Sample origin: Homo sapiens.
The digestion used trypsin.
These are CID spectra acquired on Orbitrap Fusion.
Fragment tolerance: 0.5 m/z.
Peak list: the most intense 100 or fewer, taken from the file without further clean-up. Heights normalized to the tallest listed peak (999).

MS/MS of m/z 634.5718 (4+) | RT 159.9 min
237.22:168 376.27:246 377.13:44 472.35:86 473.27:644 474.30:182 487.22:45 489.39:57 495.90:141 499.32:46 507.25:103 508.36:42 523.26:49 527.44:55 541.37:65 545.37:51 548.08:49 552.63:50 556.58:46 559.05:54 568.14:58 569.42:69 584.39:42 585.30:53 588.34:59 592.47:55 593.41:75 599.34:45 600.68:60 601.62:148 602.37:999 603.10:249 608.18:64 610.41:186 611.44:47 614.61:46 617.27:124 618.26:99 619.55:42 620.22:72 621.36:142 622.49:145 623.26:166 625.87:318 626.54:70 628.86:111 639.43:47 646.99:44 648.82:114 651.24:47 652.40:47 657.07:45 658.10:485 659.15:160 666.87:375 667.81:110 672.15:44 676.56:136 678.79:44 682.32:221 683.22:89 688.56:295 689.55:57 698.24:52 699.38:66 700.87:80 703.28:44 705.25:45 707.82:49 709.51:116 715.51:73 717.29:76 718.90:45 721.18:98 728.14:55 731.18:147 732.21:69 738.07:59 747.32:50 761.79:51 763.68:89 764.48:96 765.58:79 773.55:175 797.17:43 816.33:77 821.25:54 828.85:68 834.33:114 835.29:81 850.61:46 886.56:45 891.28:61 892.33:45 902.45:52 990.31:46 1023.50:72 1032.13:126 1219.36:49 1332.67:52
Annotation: 376.27 y1 | 473.27 y2 | 237.22 y2++ | 602.37 y3 | 717.29 y4 | 709.51 y10++ | 773.55 y11++ | 721.18 b6 | 834.33 b7 | 891.28 b8 | 495.90 b9++ | 610.41 b11++ | 1332.67 b12 | 666.87 b12++ | 1032.13 b18++ | 584.39 y3-H2O | 699.38 y4-H2O | 764.48 y11-H2O++ | 703.28 b6-H2O | 658.10 b12-H2O++ | 377.13 y1 isotope | 474.30 y2 isotope
Best match: EEFPFALGVQTLPQTC(+57.02)DEPK(+229.16) (prob. 99%)
Elemental formula: C111[13C]4H176N25[15N]O36S; Calculated monoisotopic mass: 2534.2566 Da; Precursor error: +0.6 ppm; Intensity explained: 42%; Bond coverage: 11 of 19; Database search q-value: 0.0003; Protein: Alpha-2-macroglobulin (A2M, P01023); Position in protein: 1337-1356; Observed mass: 2534.258 Da; Order taken from the database: E1-A6, P13-C16